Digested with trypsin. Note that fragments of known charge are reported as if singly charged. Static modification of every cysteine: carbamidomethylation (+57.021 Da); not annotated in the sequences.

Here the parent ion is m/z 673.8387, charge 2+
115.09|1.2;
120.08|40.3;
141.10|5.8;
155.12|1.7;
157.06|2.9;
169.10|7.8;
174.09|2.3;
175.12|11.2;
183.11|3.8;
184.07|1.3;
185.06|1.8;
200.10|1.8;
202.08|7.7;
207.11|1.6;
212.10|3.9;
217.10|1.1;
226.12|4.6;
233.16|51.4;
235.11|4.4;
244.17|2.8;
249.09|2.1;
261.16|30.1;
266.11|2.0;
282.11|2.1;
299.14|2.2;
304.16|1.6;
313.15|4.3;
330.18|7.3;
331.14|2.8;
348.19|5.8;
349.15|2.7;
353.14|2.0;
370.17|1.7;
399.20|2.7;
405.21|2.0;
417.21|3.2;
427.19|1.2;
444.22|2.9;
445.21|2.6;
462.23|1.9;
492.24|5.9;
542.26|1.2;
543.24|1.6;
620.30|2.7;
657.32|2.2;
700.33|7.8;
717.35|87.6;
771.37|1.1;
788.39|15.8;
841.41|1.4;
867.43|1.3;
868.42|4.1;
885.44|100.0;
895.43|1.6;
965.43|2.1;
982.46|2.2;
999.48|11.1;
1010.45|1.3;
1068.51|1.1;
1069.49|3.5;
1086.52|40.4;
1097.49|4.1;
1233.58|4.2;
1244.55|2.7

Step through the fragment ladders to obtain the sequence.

The precursor's neutral mass is 1345.663 Da, given m/z 673.8387 and charge 2+.

Beginning at water plus a proton (19.018), read the y ions from the C-terminus:
y1 175.12: +156.10 = R
y2 304.16: +129.04 = E
y3 405.21: +101.05 = T
y4 492.24: +87.03 = S
y5 620.30: +128.06 = Q
y6 717.35: +97.05 = P
y7 788.39: +71.04 = A
y8 885.44: +97.05 = P
y9 999.48: +114.04 = N
y10 1086.52: +87.04 = S
y11 1233.58: +147.06 = F
Subtracting the last y ion from MH+: 113.09 = L/I

The b series goes from the N-terminus, and its starting value is a proton (1.007):
b2 261.16: +260.15 = a gap (could be F + L/I, in either order)
b3 348.19: +87.03 = S

Sequence matched: IFSNPAPQSTER (theoretical mass 1345.663 Da). Note that the steps do not separate L from I.

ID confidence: 0.99
Matched peaks:
y8 885.44
y6 717.35
a2 233.16
y10 1086.52
imm(F) 120.08
b2 261.16
y7 788.39
y1 175.12
y9 999.48
y6-NH3 700.33
internal PA 169.10
internal SN 202.08
b3-H2O 330.18
y4 492.24
internal PA-CO 141.10
b3 348.19
internal PQ 226.12
internal FS 235.11
y11 1233.58
y8-NH3 868.42
internal NP 212.10
y10-NH3 1069.49
b4-H2O 444.22
internal FSN-H2O 331.14
y5 620.30
internal FSN 349.15
b4-NH3 445.21
internal SN-CO 174.09
y9-NH3 982.46
internal SNP 299.14
y3 405.21
internal SNPA 370.17
internal FS-CO 207.11
internal PQSTE 543.24
y2 304.16
y8-H2O 867.43
internal SN-H2O 184.07
b5-NH3 542.26
y7-NH3 771.37
y10-H2O 1068.51
internal FS-H2O 217.10